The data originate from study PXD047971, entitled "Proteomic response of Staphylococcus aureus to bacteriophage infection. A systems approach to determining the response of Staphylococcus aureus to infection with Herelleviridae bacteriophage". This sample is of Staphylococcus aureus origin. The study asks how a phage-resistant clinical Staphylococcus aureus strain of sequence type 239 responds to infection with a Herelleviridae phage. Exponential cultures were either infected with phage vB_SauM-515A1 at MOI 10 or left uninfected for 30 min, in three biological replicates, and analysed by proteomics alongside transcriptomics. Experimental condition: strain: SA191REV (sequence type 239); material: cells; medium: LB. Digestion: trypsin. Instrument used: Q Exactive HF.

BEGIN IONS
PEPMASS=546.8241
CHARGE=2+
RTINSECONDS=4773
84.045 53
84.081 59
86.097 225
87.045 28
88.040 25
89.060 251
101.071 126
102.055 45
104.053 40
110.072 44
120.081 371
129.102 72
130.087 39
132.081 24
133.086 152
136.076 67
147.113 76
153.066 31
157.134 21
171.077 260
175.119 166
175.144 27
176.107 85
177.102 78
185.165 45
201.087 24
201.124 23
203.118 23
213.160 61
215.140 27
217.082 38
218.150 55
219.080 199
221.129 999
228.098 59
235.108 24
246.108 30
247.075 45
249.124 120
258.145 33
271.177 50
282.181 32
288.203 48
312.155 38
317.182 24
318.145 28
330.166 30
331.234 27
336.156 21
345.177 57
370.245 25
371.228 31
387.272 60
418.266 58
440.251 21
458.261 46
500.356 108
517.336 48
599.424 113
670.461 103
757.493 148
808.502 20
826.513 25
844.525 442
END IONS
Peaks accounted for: y_1 +R (175.119); y_2 +I (288.203); y_3 +V (387.272); y_4 +L (500.356); y_5 +V (599.424); y_6 +A (670.461); y_7 +S (757.493); y_8 +S (844.525); b_2 +TF (249.124); b_3 +S (336.156); y_2-NH3 (271.177); y_3-NH3 (370.245); y_8-H2O (826.513); b_3-H2O (318.145); a_2 (221.129); internal VL-CO (185.165); internal VL (213.160); internal SSA-H2O (228.098); internal FS (235.108); internal SSA (246.108); internal SAV (258.145); internal SSAV (345.177); internal SAVL (371.228); immonium L/I (86.097); immonium F (120.081)
Hits:
- TFSSAVLVIR	0.99
Modifications: none
Error: -0.2 ppm
Bonds covered: 8 of 9
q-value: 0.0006
Measured neutral mass: 1091.634 Da
Residues the ladder does not order: T1-F2